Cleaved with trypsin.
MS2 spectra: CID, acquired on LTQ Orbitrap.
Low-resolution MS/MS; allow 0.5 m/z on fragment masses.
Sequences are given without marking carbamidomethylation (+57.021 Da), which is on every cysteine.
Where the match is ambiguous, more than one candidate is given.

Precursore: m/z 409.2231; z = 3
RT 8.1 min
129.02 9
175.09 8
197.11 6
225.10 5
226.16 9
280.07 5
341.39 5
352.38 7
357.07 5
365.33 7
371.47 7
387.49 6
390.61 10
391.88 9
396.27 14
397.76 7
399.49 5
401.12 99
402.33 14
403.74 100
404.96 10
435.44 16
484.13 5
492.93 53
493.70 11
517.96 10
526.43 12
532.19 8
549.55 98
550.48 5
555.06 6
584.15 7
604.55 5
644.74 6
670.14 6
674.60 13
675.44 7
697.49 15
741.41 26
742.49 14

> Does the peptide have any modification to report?
No modification to report.

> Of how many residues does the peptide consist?
Number of residues: 11.

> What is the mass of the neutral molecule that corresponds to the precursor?
The neutral mass is 1224.647 Da, from (m/z − 1.00728) × 3.

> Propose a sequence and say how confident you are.
KIDKPGADPER
Assignment confidence: very strong, 99%

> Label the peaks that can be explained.
175.09: y1, 401.12: y3, 741.41: y7, 371.47: y7++, 435.44: y8++, 492.93: y9++, 549.55: y10++, 357.07: b3, 526.43: b10++, 225.10: b2-NH3, 742.49: y7 iso1

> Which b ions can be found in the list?
b3 and b10.

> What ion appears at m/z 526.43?
m/z 526.43 = b10++; the first 10 residues (KIDKPGADPE), charge 2+.